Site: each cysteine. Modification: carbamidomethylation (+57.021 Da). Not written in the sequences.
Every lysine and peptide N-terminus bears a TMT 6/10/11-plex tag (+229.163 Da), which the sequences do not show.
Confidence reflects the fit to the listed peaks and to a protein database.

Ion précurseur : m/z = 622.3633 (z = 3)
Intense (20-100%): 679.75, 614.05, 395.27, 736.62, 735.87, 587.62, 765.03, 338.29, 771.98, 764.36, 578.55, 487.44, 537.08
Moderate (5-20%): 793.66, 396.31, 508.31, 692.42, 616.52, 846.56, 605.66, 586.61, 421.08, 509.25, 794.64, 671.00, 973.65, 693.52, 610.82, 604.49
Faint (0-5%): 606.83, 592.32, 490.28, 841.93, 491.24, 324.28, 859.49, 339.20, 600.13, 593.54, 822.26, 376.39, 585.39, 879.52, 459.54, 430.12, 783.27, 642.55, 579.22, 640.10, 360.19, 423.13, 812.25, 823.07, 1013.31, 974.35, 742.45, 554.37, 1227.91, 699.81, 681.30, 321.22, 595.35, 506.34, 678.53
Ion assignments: 338.29: y(2) +YR, 395.27: y(3) +G, 508.31: y(4) +L, 692.42: y(6) +AL, 793.66: y(7) +T, 640.10: y(12)²⁺, 973.65: b(7), 487.44: b(7)²⁺, 537.08: b(8)²⁺ +V, 679.75: b(11)²⁺ +TAL, 735.87: b(12)²⁺ +L, 764.36: b(13)²⁺ +G, 321.22: y(2)-NH3, 578.55: b(9)-H2O²⁺, 614.05: b(10)-H2O²⁺, 587.62: b(9)²⁺ or b(3), 616.52: precursor-H2O³⁺, 396.31: y(3)+i, 693.52: y(6)+i, 794.64: y(7)+i
Likeliest peptide: FLPLSADVTALLGYR (0.99)
Modifications: only the fixed ones | Molecular formula: C85[13C]4H142N19[15N]O23 | Calculated mass: 1864.0661 Da | Precursor error: +1.0 ppm | Bonds covered: 7 of 14 | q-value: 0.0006 | Protein match: Dipeptidyl aminopeptidase B (PAPYR_5203, A0ABQ8UI67) | Organism: Paratrimastix pyriformis | Order taken from the database: F1-P3, L4-D7, A10-L11, Y14-R15

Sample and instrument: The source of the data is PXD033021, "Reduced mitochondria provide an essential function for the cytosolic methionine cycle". The sample derives from Paratrimastix pyriformis. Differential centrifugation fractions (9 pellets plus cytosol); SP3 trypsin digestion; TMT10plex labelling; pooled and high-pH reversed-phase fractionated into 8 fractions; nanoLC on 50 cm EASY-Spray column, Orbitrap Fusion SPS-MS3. Protease used: trypsin. Spectra were recorded on Orbitrap Fusion using CID fragmentation. MS2 resolution: low (0.5 m/z tolerance).